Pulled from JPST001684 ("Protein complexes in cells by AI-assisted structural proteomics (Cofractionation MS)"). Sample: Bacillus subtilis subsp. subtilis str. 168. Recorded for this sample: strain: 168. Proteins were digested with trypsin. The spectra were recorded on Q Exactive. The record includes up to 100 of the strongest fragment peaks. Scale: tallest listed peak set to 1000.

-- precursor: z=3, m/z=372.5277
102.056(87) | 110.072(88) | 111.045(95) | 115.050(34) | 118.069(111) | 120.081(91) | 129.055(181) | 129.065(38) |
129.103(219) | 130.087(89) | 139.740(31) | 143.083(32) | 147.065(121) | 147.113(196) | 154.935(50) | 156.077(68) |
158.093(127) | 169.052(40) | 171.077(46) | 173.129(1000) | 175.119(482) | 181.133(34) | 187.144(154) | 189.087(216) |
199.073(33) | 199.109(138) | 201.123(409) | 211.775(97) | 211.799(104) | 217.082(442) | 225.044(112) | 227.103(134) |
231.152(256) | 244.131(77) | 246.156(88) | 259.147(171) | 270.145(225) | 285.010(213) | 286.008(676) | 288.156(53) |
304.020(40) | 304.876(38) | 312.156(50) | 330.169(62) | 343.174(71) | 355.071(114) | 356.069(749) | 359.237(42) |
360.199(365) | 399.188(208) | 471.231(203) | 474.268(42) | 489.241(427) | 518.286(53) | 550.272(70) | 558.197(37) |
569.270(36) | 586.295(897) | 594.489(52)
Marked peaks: 173.129 a2, 586.295 y5, 175.119 y1, 217.082 internal SE, 489.241 y4, 201.123 b2, 360.199 y3, 270.145 b3-H2O, 189.087 internal SE-CO, 399.188 b4-H2O, 471.231 y4-H2O, 199.109 internal PE-CO, 227.103 internal PE, 158.093 y1-NH3, 246.156 y2, 102.056 immonium E, 343.174 y3-NH3, 330.169 internal LSE, 288.156 b3, 312.156 internal LSE-H2O, 569.270 y5-NH3, 199.073 internal SE-H2O
Assignment: SLSELPENAR, 99%
Modifications: none; Error: -0.5 ppm; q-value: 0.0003; Source protein: Adenylosuccinate synthetase (purA, P29726); Location: 385-394; Measured neutral mass: 1114.561 Da